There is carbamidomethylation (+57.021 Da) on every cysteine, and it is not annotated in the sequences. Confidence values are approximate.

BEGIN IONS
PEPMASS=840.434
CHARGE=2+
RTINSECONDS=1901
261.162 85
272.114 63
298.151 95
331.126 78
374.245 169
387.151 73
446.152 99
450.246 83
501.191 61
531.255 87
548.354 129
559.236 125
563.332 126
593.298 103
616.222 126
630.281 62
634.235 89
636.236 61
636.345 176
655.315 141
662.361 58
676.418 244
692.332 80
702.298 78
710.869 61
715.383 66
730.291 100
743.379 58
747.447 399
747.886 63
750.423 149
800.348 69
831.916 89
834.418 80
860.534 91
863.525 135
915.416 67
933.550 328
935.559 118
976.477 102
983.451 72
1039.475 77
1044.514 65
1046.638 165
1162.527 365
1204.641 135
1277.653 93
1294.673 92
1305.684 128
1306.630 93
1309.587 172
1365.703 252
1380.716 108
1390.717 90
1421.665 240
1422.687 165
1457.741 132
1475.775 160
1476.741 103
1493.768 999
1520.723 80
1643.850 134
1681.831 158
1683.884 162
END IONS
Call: STTDNDIALLHLAQPA (0.90)
Chemical formula: C72H118N20O26; Calculated monoisotopic mass: 1678.8526 Da; Bond coverage: 7 of 15; Protein: Vitamin K-dependent protein C (PROC, P04070); Species: Homo sapiens; Neutral mass: 1678.853 Da; Cleavage: one end was not made by the enzyme; Stretches of unproven order: S1-T3, D4-D6, A8-L10, H11-L12, P15-A16
Annotated peaks:
331.126: internal TDN
387.151: b4-18
446.152: internal TDND
450.246: internal HLAQ
501.191: b5-18
616.222: b6-18
634.235: b6
636.345: y6
730.291: b7-17
800.348: b8-18
831.916: precursor-17^2
933.550: y9
1044.514: b10
1046.638: y10
1277.653: b12-17
1294.673: b12
1365.703: b13
1390.717: y13
1475.775: b14-18
1476.741: b14-17
1493.768: b14

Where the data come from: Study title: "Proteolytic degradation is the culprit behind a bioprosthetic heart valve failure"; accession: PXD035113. The sample was sourced from Homo sapiens. The protein sample was treated with trypsin for digestion. Acquisition was done on maXis.